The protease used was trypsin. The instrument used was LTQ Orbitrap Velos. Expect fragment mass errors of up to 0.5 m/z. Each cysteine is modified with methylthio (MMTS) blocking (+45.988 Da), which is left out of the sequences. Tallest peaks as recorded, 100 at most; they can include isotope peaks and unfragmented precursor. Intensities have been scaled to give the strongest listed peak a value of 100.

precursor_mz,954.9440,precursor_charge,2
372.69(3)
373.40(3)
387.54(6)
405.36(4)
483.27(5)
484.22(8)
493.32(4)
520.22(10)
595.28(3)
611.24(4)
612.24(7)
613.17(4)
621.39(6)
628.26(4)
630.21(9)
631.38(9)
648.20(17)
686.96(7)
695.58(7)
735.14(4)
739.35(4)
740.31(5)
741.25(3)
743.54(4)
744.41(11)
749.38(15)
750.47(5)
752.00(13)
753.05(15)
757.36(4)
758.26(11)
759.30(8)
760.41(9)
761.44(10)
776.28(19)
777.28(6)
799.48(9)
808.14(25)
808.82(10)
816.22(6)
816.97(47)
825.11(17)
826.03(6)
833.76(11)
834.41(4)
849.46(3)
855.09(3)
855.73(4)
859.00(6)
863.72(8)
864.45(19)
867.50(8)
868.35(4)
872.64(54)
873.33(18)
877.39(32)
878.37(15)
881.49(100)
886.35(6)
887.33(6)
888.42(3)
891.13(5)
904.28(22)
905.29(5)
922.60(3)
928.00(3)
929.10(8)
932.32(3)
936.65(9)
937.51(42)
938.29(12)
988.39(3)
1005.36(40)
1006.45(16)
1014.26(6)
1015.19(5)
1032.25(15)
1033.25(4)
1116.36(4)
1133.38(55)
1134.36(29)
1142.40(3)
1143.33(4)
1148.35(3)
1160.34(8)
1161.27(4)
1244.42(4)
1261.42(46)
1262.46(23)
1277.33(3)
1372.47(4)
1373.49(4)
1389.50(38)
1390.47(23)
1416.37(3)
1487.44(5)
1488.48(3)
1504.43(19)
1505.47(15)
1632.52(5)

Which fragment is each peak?
b4	493.32
y4	520.22
b5	621.39
y5-H2O	630.21
y5	648.20
b6	749.38
b6 isotope	750.47
y6-H2O	758.26
y6	776.28
b13++	816.97
y13++	833.76
b7	877.39
b7 isotope	878.37
b14++	881.49
y7-H2O	886.35
y7	904.28
y7 isotope	905.29
b8-NH3	988.39
b8	1005.36
b8 isotope	1006.45
y8-H2O	1014.26
y8	1032.25
y8 isotope	1033.25
b9-NH3	1116.36
b9	1133.38
b9 isotope	1134.36
y9-H2O	1142.40
y9-NH3	1143.33
y9	1160.34
y9 isotope	1161.27
b10-NH3	1244.42
b10	1261.42
b10 isotope	1262.46
b11-NH3	1372.47
b11-NH3 isotope	1373.49
b11	1389.50
b11 isotope	1390.47
y11	1416.37
b12	1504.43
b12 isotope	1505.47
b13	1632.52

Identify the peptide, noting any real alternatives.
IEIHQQQQQQQDQEE
How sure: probable

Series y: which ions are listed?
y4, y5, y6, y7, y8, y9, y11 and y13.

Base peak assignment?
The signal at m/z 881.49 corresponds to b14++, namely the first 14 residues (IEIHQQQQQQQDQE), charge 2+.

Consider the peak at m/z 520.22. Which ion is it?
The ion at m/z 520.22 is y4, corresponding to the last 4 residues (DQEE), charge 1+.